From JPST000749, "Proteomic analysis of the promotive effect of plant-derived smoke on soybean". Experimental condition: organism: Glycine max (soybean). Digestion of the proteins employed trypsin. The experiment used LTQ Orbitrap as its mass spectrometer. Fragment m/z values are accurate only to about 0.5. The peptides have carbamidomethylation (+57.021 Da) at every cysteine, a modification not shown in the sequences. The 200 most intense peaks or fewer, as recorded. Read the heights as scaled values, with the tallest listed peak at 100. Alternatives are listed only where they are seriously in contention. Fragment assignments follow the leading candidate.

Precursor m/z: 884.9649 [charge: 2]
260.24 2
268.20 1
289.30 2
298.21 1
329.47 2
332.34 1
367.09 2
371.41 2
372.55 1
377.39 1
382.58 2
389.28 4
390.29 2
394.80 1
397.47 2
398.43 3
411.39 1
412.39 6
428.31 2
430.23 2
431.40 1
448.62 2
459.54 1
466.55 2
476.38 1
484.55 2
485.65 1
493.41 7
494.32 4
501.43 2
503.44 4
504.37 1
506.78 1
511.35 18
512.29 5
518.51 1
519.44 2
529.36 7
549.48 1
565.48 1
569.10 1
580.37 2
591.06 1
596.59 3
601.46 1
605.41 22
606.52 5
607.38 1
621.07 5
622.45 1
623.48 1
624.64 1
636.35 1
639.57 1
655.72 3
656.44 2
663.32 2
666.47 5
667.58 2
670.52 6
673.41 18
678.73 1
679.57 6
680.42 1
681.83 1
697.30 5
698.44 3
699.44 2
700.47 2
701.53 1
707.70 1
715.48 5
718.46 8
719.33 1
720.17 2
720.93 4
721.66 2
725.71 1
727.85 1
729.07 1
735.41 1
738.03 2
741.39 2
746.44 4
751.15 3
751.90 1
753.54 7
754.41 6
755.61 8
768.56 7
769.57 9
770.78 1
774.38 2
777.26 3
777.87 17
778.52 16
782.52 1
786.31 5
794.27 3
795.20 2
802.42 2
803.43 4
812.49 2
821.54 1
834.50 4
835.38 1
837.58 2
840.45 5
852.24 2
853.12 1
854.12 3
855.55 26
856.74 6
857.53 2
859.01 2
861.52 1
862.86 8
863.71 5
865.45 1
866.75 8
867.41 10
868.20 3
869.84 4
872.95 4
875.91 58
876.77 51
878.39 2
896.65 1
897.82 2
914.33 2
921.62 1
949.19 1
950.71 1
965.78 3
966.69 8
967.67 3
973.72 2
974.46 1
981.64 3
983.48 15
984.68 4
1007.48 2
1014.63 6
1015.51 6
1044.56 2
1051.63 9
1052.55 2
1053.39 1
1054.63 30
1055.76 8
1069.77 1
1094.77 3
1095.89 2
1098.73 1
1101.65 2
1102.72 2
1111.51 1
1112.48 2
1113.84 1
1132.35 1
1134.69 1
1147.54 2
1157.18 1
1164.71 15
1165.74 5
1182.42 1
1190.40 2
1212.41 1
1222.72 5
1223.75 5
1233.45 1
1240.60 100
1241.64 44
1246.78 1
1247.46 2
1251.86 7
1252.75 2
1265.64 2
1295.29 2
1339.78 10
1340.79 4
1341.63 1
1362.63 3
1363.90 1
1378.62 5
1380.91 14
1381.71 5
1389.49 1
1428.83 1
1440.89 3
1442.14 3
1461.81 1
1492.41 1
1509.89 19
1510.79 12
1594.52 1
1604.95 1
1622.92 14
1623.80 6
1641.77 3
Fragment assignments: 389.28 [y3]; 412.39 [b4-H2O]; 430.23 [b4]; 511.35 [b5-H2O]; 529.36 [b5]; 605.41 [y5]; 606.52 [y5 iso1]; 670.52 [y11++]; 715.48 [b6]; 718.46 [y6]; 719.33 [y6 iso1]; 720.93 [y12++]; 768.56 [b7-H2O]; 777.87 [y13++]; 834.50 [y14++]; 855.55 [y7]; 856.74 [y7 iso1]; 875.91 [p-H2O++]; 983.48 [y8]; 1051.63 [b9]; 1052.55 [b9 iso1]; 1054.63 [y9]; 1055.76 [y9 iso1]; 1164.71 [b10]; 1165.74 [b10 iso1]; 1222.72 [y10-H2O]; 1240.60 [y10]; 1241.64 [y10 iso1]; 1251.86 [b11]; 1252.75 [b11 iso1]; 1339.78 [y11]; 1340.79 [y11 iso1]; 1380.91 [b12]; 1440.89 [y12]; 1509.89 [b13]; 1510.79 [b13 iso1]; 1622.92 [b14]; 1623.80 [b14 iso1]
Peptide call: TLNTVWAQHLSEELK
Estimated probability: 99%
Calculated monoisotopic mass: 1767.9155 Da; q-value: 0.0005; Stretches of unproven order: none